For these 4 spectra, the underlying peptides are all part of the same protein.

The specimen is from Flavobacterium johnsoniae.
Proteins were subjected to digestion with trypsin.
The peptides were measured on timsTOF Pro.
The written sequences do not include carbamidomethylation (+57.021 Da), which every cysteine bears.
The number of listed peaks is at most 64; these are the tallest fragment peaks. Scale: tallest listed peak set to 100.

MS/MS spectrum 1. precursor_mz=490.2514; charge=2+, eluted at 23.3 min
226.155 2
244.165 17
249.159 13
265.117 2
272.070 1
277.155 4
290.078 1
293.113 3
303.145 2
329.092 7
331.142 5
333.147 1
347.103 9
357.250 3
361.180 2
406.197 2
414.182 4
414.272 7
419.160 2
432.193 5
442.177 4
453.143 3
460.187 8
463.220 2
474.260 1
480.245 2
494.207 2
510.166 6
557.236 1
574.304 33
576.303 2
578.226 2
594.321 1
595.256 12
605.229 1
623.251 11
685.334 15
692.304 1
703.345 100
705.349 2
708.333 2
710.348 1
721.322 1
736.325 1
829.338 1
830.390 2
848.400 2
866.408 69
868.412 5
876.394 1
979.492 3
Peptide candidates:
1. LYECGLPK (near certain, 99%)
Explained peaks: 244.165 [y2], 357.250 [y3], 414.272 [y4], 574.304 [y5], 703.345 [y6], 866.408 [y7], 277.155 [b2], 406.197 [b3], 623.251 [b5], 226.155 [y2-H2O], 685.334 [y6-H2O], 848.400 [y7-H2O], 249.159 [a2], 595.256 [a5], 979.492 [precursor], 265.117 [YE-CO internal], 293.113 [YE internal], 329.092 [ECG-H2O internal], 331.142 [CGL internal], 347.103 [ECG internal], 453.143 [YEC internal], 460.187 [ECGL internal], 510.166 [YECG internal]

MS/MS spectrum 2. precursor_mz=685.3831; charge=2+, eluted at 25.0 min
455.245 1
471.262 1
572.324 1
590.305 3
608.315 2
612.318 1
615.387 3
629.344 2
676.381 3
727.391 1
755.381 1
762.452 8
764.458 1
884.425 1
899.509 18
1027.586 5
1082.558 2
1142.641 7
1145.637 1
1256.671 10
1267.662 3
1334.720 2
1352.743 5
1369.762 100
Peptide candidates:
1. INDKHFEVVIR (near certain, 99%)
Explained peaks: 615.387 [y5], 762.452 [y6], 899.509 [y7], 1142.641 [y9], 1256.671 [y10], 471.262 [b4], 608.315 [b5], 755.381 [b6], 884.425 [b7], 1082.558 [b9], 590.305 [b5-H2O], 727.391 [a6], 676.381 [precursor-H2O^2], 1369.762 [precursor]

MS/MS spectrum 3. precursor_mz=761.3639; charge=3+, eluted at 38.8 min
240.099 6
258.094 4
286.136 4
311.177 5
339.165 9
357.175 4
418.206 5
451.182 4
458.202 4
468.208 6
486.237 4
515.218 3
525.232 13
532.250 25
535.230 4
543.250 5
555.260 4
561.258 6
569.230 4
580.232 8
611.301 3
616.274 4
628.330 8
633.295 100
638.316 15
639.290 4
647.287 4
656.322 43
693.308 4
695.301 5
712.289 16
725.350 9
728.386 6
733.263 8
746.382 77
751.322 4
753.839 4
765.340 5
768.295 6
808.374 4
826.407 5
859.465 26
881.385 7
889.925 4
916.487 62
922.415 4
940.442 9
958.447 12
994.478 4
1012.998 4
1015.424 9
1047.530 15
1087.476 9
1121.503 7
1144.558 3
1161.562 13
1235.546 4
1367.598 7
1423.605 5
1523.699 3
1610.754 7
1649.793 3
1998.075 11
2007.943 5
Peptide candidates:
1. EQVEGISTNYNMGLITNNER (near certain, 99%)
Explained peaks: 418.206 [y3], 532.250 [y4], 633.295 [y5], 746.382 [y6], 859.465 [y7], 916.487 [y8], 1047.530 [y9], 1161.562 [y10], 1012.998 [y18^2], 357.175 [b3], 543.250 [b5], 656.322 [b6], 958.447 [b9], 1121.503 [b10], 1235.546 [b11], 1423.605 [b13], 1649.793 [b15], 515.218 [y4-NH3], 616.274 [y5-NH3], 1144.558 [y10-NH3], 889.925 [y16-H2O^2], 2007.943 [y18-NH3], 240.099 [b2-H2O], 339.165 [b3-H2O], 468.208 [b4-H2O], 525.232 [b5-H2O], 638.316 [b6-H2O], 639.290 [b6-NH3], 725.350 [b7-H2O], 826.407 [b8-H2O], 940.442 [b9-H2O], 628.330 [a6]

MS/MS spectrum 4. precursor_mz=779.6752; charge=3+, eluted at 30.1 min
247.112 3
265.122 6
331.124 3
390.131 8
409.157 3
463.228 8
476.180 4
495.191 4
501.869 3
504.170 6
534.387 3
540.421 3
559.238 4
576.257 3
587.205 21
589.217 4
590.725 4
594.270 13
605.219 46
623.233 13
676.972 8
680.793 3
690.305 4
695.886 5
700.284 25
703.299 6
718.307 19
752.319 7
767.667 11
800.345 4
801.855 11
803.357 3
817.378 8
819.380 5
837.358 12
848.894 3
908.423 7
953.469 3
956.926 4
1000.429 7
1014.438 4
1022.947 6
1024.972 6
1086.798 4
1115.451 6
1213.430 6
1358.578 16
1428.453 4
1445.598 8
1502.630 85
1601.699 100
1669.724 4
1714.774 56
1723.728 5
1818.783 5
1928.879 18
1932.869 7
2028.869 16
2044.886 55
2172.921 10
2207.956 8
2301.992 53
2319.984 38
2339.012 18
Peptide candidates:
1. EYDNTIVGSKDDYNEMMANK (near certain, 99%)
Explained peaks: 463.228 [y4], 594.270 [y5], 837.358 [y7], 1000.429 [y8], 1115.451 [y9], 1358.578 [y11], 1445.598 [y12], 1502.630 [y13], 1601.699 [y14], 1714.774 [y15], 908.423 [y16^2], 2044.886 [y18], 1022.947 [y18^2], 2207.956 [y19], 623.233 [b5], 1213.430 [y10-NH3], 848.894 [y15-H2O^2], 956.926 [y17-NH3^2], 1014.438 [y18-NH3^2], 390.131 [b3-H2O], 504.170 [b4-H2O], 605.219 [b5-H2O], 718.307 [b6-H2O], 817.378 [b7-H2O], 2172.921 [b19-H2O], 265.122 [a2], 331.124 [DNT internal]

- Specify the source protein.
  DNA-directed RNA polymerase subunit beta' (rpoC, A5FIJ4).

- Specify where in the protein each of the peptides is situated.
  LYECGLPK (384-391), EQVEGISTNYNMGLITNNER (679-698), INDKHFEVVIR (1254-1264), EYDNTIVGSKDDYNEMMANK (1412-1431).

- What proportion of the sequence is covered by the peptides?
  Of 1436 residues, they cover 59 (4%).